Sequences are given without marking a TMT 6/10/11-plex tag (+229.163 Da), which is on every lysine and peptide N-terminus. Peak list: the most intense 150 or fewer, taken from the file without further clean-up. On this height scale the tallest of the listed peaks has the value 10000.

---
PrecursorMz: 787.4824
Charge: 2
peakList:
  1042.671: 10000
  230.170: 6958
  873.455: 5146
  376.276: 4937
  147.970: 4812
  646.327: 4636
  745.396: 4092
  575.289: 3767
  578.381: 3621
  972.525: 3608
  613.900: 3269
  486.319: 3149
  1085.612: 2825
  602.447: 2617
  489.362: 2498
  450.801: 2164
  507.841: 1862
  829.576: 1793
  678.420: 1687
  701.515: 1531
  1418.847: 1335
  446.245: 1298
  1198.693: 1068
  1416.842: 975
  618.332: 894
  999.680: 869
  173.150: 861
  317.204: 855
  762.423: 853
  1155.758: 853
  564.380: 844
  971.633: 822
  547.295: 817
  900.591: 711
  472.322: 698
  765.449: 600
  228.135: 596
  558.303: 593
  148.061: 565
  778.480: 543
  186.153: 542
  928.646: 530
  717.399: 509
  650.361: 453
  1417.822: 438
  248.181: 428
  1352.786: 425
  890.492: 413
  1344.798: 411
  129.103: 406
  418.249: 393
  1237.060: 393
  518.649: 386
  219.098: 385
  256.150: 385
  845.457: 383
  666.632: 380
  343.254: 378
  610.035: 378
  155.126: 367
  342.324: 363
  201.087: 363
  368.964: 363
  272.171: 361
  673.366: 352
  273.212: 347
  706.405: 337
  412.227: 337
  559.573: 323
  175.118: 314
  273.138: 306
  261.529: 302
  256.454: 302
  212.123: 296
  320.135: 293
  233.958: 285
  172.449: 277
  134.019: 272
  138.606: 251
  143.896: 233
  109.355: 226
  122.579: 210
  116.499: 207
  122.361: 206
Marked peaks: 201.087 = internal-EA; 228.135 = internal-VQ; 230.170 = cleaved tag; 317.204 = b_1; 376.276 = y_1; 418.249 = a_2; 446.245 = b_2; 489.362 = y_2; 547.295 = a_3; 575.289 = b_3; 602.447 = y_3; 618.332 = a_4; 646.327 = b_4; 701.515 = y_4; 717.399 = a_5; 745.396 = b_5; 778.480 = p-18^2; 829.576 = y_5; 845.457 = a_6; 873.455 = b_6; 928.646 = y_6; 972.525 = b_7; 999.680 = y_7; 1085.612 = b_8; 1198.693 = b_9
First choice: SEEAVQVLLK, 65%; or SEEAVQVLIK, 30%
Leucine and isoleucine cannot be told apart here.
Measured neutral mass: 1572.950 Da

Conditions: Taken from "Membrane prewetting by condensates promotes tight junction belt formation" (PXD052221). Material from Canis lupus familiaris was analysed. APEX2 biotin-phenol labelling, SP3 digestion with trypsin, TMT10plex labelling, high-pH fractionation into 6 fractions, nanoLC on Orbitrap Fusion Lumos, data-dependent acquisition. Sample conditions: strain: MDCK-II. Digested with trypsin. Data acquired on Orbitrap Fusion Lumos.